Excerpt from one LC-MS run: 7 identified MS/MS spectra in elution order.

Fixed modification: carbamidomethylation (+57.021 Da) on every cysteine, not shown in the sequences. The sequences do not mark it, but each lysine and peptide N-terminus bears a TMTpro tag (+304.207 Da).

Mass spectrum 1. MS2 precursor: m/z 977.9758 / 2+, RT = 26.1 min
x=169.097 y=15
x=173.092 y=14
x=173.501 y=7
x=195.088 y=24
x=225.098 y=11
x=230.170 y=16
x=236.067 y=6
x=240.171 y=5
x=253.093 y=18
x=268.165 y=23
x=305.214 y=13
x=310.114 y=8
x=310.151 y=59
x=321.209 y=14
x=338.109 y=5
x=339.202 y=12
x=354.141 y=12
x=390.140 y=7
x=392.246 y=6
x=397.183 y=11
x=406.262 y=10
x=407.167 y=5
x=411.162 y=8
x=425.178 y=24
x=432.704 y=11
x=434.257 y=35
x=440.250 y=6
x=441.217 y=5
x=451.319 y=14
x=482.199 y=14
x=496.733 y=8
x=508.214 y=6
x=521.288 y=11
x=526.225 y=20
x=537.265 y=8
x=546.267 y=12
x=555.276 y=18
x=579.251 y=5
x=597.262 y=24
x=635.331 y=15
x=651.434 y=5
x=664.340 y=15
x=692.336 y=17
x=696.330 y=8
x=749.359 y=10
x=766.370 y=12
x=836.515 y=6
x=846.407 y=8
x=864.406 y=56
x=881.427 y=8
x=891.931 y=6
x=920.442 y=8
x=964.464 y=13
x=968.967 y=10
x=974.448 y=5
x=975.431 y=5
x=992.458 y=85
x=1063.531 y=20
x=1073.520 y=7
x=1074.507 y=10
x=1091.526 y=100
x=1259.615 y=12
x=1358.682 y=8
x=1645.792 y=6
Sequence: ESNGGDQVPAVATDHGP
Reliability: secure
PTMs: only the fixed ones
Calculated monoisotopic mass: 1953.9353 Da
Error: +0.9 ppm
Explained intensity: 78%
Bond coverage: 13 of 16
Precursor neutral mass: 1953.937 Da
Matched peaks:
internal PA: 169.097
y2: 173.092
internal HG: 195.088
internal DH-CO: 225.098
internal DH: 253.093
internal VPA: 268.165
tag ion: 305.214
internal DHG: 310.114
y3: 310.151
internal PAVA: 339.202
internal TDH: 354.141
a1: 406.262
y4-H2O: 407.167
internal TDHG: 411.162
y4: 425.178
b1: 434.257
internal PAVAT: 440.250
y5-H2O: 508.214
b2: 521.288
y5: 526.225
internal PAVATD: 555.276
y6-H2O: 579.251
y6: 597.262
b3: 635.331
y7: 696.330
y8-H2O: 749.359
b6: 864.406
b15²⁺: 891.931
b16²⁺: 920.442
a7: 964.464
precursor-H2O²⁺: 968.967
b7-H2O: 974.448
b7-NH3: 975.431
b7: 992.458
a8: 1063.531
b8-H2O: 1073.520
b8-NH3: 1074.507
b8: 1091.526
b10: 1259.615
b11: 1358.682
b14: 1645.792

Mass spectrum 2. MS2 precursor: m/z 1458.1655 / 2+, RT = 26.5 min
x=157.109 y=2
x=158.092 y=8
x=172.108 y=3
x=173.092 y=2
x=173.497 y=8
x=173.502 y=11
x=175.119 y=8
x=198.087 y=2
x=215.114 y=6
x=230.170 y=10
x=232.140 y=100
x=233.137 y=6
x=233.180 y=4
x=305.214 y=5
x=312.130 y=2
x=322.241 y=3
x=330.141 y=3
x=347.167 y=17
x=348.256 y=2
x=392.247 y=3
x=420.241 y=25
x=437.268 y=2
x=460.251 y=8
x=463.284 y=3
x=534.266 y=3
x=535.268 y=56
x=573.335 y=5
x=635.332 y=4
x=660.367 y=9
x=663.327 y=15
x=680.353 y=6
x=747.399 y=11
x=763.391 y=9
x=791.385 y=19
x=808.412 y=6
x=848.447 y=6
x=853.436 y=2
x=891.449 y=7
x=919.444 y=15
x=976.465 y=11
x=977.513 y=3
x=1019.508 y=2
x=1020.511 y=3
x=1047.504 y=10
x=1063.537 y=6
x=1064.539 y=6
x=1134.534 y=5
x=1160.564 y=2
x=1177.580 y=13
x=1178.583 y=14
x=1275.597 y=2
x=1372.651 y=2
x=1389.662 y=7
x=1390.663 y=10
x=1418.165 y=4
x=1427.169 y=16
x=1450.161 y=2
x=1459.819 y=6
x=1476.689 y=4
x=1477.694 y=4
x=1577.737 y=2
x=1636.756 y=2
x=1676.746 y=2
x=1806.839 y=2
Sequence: DDQQQGASM(ox)GTSPDNSQTSSLIDGR
Reliability: secure
PTMs: oxidation on M9
Calculated monoisotopic mass: 2914.3171 Da
Error: -0.2 ppm
Explained intensity: 79%
Bond coverage: 21 of 24
Precursor neutral mass: 2914.316 Da
Matched peaks:
y1-H2O: 157.109
y1-NH3: 158.092
y1: 175.119
y2-NH3: 215.114
y2: 232.140
tag ion: 305.214
y3-NH3: 330.141
y3: 347.167
a1: 392.247
b1: 420.241
y4: 460.251
b2: 535.268
y5: 573.335
a3: 635.332
y6: 660.367
b3: 663.327
y7: 747.399
a4: 763.391
b4: 791.385
y8: 848.447
a5: 891.449
b5: 919.444
b6: 976.465
a7: 1019.508
a7 isotope: 1020.511
b7: 1047.504
y10: 1063.537
y10 isotope: 1064.539
b8: 1134.534
y11-NH3: 1160.564
y11: 1177.580
y11 isotope: 1178.583
y13: 1389.662
y13 isotope: 1390.663
y14: 1476.689
y14 isotope: 1477.694
y15: 1577.737

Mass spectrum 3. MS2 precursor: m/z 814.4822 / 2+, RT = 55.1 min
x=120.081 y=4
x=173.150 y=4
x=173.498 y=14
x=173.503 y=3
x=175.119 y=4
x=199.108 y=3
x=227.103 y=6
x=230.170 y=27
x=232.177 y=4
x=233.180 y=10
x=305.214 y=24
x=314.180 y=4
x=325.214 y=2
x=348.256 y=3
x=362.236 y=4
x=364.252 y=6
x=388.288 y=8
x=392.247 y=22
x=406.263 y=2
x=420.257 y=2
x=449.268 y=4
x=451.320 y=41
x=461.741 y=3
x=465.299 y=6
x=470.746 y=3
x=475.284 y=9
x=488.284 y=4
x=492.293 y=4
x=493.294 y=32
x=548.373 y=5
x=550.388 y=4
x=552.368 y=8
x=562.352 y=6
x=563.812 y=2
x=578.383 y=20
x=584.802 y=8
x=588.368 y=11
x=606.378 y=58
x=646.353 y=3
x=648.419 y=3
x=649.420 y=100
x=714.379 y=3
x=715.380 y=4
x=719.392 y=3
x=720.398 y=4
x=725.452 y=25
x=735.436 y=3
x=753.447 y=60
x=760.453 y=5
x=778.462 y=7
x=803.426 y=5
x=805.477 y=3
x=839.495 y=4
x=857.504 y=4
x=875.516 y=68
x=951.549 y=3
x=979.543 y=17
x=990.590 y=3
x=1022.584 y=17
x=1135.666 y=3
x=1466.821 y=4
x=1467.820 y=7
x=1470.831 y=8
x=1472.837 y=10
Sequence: STLFPEPTK
Reliability: secure
PTMs: only the fixed ones
Calculated monoisotopic mass: 1626.9478 Da
Error: +1.3 ppm
Explained intensity: 74%
Bond coverage: 8 of 8
Precursor neutral mass: 1626.950 Da
Matched peaks:
immonium F: 120.081
internal PT: 199.108
internal PE: 227.103
tag ion: 305.214
a1: 364.252
b1: 392.247
y1: 451.320
a2: 465.299
b2-H2O: 475.284
b2: 493.294
y2: 552.368
a3: 578.383
b3-H2O: 588.368
b3: 606.378
y3: 649.420
a4: 725.452
b4-H2O: 735.436
b4: 753.447
y4-H2O: 760.453
y4: 778.462
precursor-H2O²⁺: 805.477
y5-H2O: 857.504
y5: 875.516
a6: 951.549
b6: 979.543
y6: 1022.584
y7: 1135.666

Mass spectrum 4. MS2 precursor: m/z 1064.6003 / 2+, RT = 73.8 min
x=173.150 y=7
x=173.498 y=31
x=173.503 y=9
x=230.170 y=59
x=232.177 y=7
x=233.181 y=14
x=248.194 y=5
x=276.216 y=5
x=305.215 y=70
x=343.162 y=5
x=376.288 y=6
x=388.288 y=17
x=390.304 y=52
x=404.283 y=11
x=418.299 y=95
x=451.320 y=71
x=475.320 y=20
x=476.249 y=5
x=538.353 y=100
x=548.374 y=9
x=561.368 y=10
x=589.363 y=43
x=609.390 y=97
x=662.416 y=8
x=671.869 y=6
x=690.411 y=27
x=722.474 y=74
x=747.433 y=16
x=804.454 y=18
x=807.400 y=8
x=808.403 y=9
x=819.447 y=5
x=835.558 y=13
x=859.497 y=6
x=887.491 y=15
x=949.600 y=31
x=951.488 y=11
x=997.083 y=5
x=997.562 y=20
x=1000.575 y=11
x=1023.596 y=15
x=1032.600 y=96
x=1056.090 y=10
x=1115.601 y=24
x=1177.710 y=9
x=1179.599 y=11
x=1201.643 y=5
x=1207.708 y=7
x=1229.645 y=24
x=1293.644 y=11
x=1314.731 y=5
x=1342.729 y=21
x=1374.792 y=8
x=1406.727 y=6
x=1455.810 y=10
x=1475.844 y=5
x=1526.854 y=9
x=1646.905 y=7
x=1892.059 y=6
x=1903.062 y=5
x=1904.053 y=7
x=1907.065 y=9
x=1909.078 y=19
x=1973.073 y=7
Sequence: IGNTGGM(ox)LDNILASK
Reliability: secure
PTMs: oxidation on M7
Calculated monoisotopic mass: 2127.1855 Da
Error: +0.3 ppm
Explained intensity: 76%
Bond coverage: 13 of 14
Precursor neutral mass: 2127.186 Da
Matched peaks:
tag ion: 305.215
internal LDN: 343.162
a1: 390.304
b1: 418.299
y1: 451.320
b2: 475.320
y2: 538.353
a3: 561.368
b3: 589.363
y3: 609.390
a4: 662.416
b4: 690.411
y4: 722.474
b5: 747.433
b6: 804.454
y5: 835.558
b7-CH4SO: 887.491
y6: 949.600
b7: 951.488
b8-CH4SO: 1000.575
precursor-CH4SO²⁺: 1032.600
precursor-NH3²⁺: 1056.090
b9-CH4SO: 1115.601
y8: 1177.710
b9: 1179.599
b10-CH4SO: 1229.645
b10: 1293.644
b11-CH4SO: 1342.729
y11-CH4SO: 1374.792
b11: 1406.727
b12-CH4SO: 1455.810
y12-CH4SO: 1475.844
b13-CH4SO: 1526.854
y14-CH4SO: 1646.905

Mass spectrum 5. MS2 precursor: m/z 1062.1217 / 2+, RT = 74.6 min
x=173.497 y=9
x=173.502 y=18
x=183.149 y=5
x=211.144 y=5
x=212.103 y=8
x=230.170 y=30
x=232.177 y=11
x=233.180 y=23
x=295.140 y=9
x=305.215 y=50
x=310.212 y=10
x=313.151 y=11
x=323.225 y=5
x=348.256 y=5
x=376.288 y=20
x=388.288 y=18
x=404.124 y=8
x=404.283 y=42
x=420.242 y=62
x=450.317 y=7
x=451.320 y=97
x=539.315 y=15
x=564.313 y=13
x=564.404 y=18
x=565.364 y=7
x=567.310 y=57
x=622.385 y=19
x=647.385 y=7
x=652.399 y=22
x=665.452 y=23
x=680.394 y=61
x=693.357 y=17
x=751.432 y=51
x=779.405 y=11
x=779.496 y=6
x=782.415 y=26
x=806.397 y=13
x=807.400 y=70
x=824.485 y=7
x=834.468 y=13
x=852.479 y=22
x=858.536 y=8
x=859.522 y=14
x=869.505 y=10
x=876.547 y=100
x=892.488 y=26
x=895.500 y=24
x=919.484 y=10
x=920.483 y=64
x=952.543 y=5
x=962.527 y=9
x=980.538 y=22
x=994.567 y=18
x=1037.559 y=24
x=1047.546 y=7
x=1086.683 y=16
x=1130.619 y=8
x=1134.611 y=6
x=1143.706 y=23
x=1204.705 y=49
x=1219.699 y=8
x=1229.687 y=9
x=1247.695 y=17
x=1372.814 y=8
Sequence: DFIATQGPLPNTLK
Reliability: secure
PTMs: only the fixed ones
Calculated monoisotopic mass: 2122.2283 Da
Error: +0.2 ppm
Explained intensity: 57%
Bond coverage: 13 of 13
Precursor neutral mass: 2122.229 Da
Matched peaks:
internal PL-CO: 183.149
internal PL: 211.144
internal PN: 212.103
internal PNT-H2O: 295.140
tag ion: 305.215
internal PNT: 313.151
b1: 420.242
y1: 451.320
a2: 539.315
y2: 564.404
b2: 567.310
a3: 652.399
y3: 665.452
b3: 680.394
b4: 751.432
y4: 779.496
a5: 824.485
b5-H2O: 834.468
b5: 852.479
y5-H2O: 858.536
y5-NH3: 859.522
y5: 876.547
a6: 952.543
b6-H2O: 962.527
b6: 980.538
b7: 1037.559
y7: 1086.683
b8: 1134.611
y8: 1143.706
a9: 1219.699
b9-H2O: 1229.687
b9: 1247.695
y10: 1372.814

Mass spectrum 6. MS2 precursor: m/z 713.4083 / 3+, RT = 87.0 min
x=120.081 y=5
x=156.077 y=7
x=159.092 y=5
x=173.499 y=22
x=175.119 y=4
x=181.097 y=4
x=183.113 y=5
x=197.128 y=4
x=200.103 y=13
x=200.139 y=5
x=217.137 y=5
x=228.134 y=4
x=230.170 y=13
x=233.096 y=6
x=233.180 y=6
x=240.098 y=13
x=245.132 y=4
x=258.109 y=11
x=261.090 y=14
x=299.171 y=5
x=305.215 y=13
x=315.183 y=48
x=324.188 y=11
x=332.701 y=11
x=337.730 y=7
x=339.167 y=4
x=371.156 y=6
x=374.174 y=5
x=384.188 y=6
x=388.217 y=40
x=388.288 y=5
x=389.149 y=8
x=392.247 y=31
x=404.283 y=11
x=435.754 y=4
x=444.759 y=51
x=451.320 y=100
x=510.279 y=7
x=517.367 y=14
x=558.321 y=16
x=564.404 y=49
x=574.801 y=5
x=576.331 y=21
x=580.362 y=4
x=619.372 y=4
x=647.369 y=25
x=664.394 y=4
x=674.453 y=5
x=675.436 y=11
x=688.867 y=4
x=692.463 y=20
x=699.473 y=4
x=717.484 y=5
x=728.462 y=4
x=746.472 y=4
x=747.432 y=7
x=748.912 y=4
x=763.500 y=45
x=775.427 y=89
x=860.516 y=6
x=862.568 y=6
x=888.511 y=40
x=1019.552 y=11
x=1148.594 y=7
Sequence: SPSAQLMEQVAQLK
Reliability: secure
PTMs: only the fixed ones
Calculated monoisotopic mass: 2137.2062 Da
Error: -1.5 ppm
Explained intensity: 65%
Bond coverage: 12 of 13
Precursor neutral mass: 2137.203 Da
Matched peaks:
internal AQ: 200.103
internal QV-CO: 200.139
internal LM-CO: 217.137
internal QV: 228.134
internal ME-CO: 233.096
internal EQ-H2O: 240.098
internal LM: 245.132
internal EQ: 258.109
internal ME: 261.090
internal QVA: 299.171
tag ion: 305.215
internal LME: 374.174
internal PSAQ: 384.188
internal MEQ: 389.149
b1: 392.247
y1: 451.320
b3-H2O: 558.321
y2: 564.404
b3: 576.331
a4: 619.372
b4: 647.369
y3-H2O: 674.453
y3-NH3: 675.436
y3: 692.463
y4-NH3: 746.472
a5: 747.432
y4: 763.500
b5: 775.427
a6: 860.516
y5: 862.568
b6: 888.511
b7: 1019.552
b8: 1148.594

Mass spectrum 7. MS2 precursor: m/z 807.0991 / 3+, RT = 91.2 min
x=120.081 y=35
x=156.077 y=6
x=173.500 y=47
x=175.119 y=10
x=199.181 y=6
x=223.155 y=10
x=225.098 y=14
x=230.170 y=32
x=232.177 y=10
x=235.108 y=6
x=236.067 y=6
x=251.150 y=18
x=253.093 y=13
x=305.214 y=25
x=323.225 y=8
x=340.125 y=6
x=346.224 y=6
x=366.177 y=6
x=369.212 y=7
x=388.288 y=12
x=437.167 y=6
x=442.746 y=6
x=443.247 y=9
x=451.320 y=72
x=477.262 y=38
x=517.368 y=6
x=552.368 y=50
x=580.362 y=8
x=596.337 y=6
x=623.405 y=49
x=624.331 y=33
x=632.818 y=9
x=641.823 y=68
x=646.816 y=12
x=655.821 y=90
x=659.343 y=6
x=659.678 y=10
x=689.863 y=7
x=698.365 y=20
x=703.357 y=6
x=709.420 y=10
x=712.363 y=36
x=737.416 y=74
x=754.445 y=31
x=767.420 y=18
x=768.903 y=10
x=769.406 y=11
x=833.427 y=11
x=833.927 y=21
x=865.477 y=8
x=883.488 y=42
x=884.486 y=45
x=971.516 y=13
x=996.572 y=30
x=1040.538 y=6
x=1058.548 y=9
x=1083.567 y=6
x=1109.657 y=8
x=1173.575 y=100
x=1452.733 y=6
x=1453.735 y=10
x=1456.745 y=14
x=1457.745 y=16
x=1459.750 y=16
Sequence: GDFLFSSDHLIEMATK
Reliability: secure
PTMs: only the fixed ones
Calculated monoisotopic mass: 2418.2750 Da
Error: +0.2 ppm
Explained intensity: 72%
Bond coverage: 14 of 15
Precursor neutral mass: 2418.275 Da
Matched peaks:
immonium F: 120.081
internal HL-CO: 223.155
internal DH-CO: 225.098
internal FS: 235.108
internal HL: 251.150
internal DH: 253.093
tag ion: 305.214
internal SDH: 340.125
internal DHL: 366.177
y4-NH3²⁺: 369.212
internal FSSD: 437.167
y1: 451.320
b2: 477.262
y2: 552.368
a3: 596.337
y3: 623.405
b3: 624.331
b9-H2O²⁺: 646.816
b9²⁺: 655.821
b10-H2O²⁺: 703.357
a4: 709.420
b10²⁺: 712.363
b4: 737.416
y4: 754.445
b11²⁺: 768.903
b11²⁺ isotope: 769.406
b12²⁺: 833.427
b12²⁺ isotope: 833.927
y5-H2O: 865.477
y5: 883.488
b5: 884.486
b6: 971.516
y6: 996.572
b7-H2O: 1040.538
b7: 1058.548
y7: 1109.657
b8: 1173.575

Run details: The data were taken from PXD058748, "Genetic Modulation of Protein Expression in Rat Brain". Sample: Rattus norvegicus. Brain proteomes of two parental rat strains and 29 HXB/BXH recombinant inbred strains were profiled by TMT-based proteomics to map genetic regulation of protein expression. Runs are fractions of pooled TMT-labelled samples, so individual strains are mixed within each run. Recorded for this sample: material: whole brain. Proteins were subjected to digestion with trypsin. MS instrument: Orbitrap Fusion | fragmentation: HCD.